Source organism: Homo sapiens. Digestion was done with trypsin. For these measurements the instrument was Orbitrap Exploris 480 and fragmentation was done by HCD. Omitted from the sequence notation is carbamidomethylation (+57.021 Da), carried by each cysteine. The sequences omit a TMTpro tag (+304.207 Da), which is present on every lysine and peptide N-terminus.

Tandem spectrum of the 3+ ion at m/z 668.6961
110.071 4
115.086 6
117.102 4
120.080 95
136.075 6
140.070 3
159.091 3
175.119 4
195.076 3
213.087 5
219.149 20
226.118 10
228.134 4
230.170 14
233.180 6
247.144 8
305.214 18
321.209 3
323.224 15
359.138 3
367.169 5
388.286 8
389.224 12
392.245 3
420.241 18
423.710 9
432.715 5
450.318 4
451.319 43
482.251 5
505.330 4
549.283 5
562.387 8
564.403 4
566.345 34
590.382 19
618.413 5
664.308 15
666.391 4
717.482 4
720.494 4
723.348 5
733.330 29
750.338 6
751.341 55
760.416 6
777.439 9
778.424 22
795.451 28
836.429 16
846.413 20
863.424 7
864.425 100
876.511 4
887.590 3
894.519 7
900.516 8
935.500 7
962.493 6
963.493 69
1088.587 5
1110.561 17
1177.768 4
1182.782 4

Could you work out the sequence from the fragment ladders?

The 3+ precursor at m/z 668.6961 corresponds to a neutral mass of 2003.066 Da.

The y series is read from the C-terminus and starts from water plus a proton (19.018):
y1 451.319: +432.301 = K(+304.21)
y2 566.345: +115.026 = D
y4 795.451: +229.106 = maybe Q + T; order not shown
y5 894.519: +99.068 = V
Step from the final y ion to the whole peptide (MH+): 1109.55 = a gap, left open

Take a proton (1.007) as the start and read the b series from the N-terminus:
b1 420.241: +419.234 = possibly D, after taking off the terminal +304.21
b2 549.283: +129.042 = E
b3 664.308: +115.025 = D
b4 751.341: +87.033 = S
b5 864.425: +113.084 = L/I
b6 963.493: +99.068 = V
b7 1110.561: +147.068 = F

Together the steps give (419.234 Da)EDSLVFV(229.106 Da)DK, with each open stretch written as its mass. Read L as L or I.

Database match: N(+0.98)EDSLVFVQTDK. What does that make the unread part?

419.234 = (+304.21)-N(+0.98) (calculated 419.234)
229.106 = QT (calculated 229.106)
Whole peptide: calculated 2003.071 Da, measured 2003.066.

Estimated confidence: confident
Annotated peaks:
120.08 imm. F
219.15 int VF-CO
228.13 int VQ
247.14 int VF
305.21 tag ion
389.22 y4-H2O 2+
392.25 a1
420.24 b1
451.32 y1
549.28 b2
566.35 y2
664.31 b3
723.35 a4
733.33 b4-H2O
751.34 b4
777.44 y4-H2O
778.42 y4-NH3
795.45 y4
836.43 a5
846.41 b5-H2O
864.43 b5
876.51 y5-H2O
894.52 y5
935.50 a6
963.49 b6
1110.56 b7